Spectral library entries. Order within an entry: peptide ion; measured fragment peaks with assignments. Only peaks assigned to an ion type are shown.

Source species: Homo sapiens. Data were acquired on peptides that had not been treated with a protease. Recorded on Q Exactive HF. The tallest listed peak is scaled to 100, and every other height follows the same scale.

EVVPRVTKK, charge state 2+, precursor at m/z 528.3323
```text
mass=74.061, I=2.7, annotation=Imm-T
mass=84.045, I=7.8, annotation=Imm-E-H2O
mass=84.081, I=100.0, annotation=Imm-K-NH3
mass=102.055, I=6.4, annotation=a1+
mass=112.087, I=4.1, annotation=Imm-R-NH3
mass=129.102, I=99.0, annotation=y1-H2O+
mass=130.086, I=22.9, annotation=y1-NH3+
mass=147.113, I=37.8, annotation=y1+
mass=201.124, I=51.9, annotation=a2+
mass=211.108, I=11.5, annotation=b2-H2O+
mass=229.118, I=48.7, annotation=b2+
mass=257.197, I=3.0, annotation=y2-H2O+
mass=275.208, I=3.4, annotation=y2+
mass=310.177, I=2.8, annotation=b3-H2O+
mass=328.187, I=3.7, annotation=b3+
mass=364.743, I=3.1, annotation=y6++
mass=582.373, I=18.2, annotation=PRVTK internal
mass=631.424, I=2.4, annotation=y5+
mass=710.468, I=7.5, annotation=y6-H2O+
mass=711.457, I=7.8, annotation=y6-NH3+
mass=728.478, I=73.1, annotation=y6+
mass=763.443, I=4.5, annotation=b7-H2O+
mass=781.459, I=4.3, annotation=b7+
mass=827.547, I=33.6, annotation=y7+
mass=891.543, I=18.4, annotation=b8-H2O+
mass=909.551, I=37.1, annotation=b8+
mass=1055.652, I=26.8, annotation=parent+
```
ID confidence: secure, 99%